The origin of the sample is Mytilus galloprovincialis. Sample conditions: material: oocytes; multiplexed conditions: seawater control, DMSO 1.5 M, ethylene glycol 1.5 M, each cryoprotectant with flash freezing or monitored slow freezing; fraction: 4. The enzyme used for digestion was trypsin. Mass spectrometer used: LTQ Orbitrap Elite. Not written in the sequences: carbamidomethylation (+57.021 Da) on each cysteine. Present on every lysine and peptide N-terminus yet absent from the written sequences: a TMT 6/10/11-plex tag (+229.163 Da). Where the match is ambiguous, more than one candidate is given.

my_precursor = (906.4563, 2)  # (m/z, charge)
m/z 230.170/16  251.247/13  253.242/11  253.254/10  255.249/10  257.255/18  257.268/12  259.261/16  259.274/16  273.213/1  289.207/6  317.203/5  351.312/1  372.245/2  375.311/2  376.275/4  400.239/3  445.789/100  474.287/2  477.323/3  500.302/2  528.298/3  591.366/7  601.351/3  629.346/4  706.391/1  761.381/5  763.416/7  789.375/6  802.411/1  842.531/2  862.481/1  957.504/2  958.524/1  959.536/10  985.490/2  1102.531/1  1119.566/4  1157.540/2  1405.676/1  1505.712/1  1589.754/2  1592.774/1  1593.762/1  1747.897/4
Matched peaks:
- tag ion, 230.17
- y7, 959.54
- y5, 763.42
- y3, 591.37
- a1, 289.21
- b5-CH4SO, 789.38
- b1, 317.20
- y1, 376.28
- b4-CH4SO, 629.35
- y8, 1119.57
- b3-CH4SO, 528.30
- b2-CH4SO, 400.24
- y2, 477.32
- b9-CH4SO, 1157.54
- y8-NH3, 1102.53
- y4, 706.39
- y6, 862.48
Putative IDs:
1) SM[+15.9949]QTCPVGDNTK (prob. 99%)
Modifications: oxidation on M2; Share of listed intensity explained: 25%; Bonds covered: 9 of 11; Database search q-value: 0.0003; Source protein: Lysosomal-associated transmembrane protein (MGAL_10B015531, A0A8B6EY18); Residues: 56-67; Organism: Mytilus galloprovincialis; Order not fixed by the main ion series: M2-T4